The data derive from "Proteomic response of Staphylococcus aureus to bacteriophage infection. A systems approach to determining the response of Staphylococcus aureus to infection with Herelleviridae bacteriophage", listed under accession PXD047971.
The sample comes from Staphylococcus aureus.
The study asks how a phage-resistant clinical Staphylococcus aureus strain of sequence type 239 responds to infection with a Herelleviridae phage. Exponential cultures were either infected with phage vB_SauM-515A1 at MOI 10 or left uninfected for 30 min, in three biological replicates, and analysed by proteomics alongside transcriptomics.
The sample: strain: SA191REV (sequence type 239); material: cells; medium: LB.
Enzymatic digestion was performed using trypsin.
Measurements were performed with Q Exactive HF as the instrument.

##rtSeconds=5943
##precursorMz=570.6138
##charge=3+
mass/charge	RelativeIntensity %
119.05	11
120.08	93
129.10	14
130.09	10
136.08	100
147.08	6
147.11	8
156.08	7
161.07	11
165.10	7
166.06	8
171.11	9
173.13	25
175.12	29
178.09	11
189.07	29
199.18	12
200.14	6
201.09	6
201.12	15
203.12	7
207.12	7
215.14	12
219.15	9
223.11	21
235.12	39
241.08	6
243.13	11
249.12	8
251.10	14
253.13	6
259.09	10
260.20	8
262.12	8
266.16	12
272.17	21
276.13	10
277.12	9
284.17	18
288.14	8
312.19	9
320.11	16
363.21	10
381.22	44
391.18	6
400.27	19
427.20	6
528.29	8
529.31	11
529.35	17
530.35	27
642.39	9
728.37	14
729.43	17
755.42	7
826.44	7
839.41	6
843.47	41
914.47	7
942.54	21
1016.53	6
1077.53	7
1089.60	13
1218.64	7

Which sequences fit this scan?
MGMVFQNFNLFPHK
Chance of being right: 0.99

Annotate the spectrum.
y1 147.11
y2 284.17
y3 381.22
y4 528.29
y6 755.42
y8 1016.53
b2 189.07
b3 320.11
y1-H2O 129.10
y1-NH3 130.09
y2-H2O 266.16
y3-H2O 363.21
a2 161.07
int(GMV) 288.14
imm F 120.08

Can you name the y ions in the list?
y1, y2, y3, y4, y6 and y8.

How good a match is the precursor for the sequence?
The error is -1.3 ppm relative to the theoretical m/z of 570.6145.

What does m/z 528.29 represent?
Ion: y4. m/z: 528.29. Corresponds to the last 4 residues (FPHK), charge 1+.

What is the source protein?
Glutamine transport ATP-binding protein glnQ (glnQ, A0A2S6DLA3), residues 81 to 94.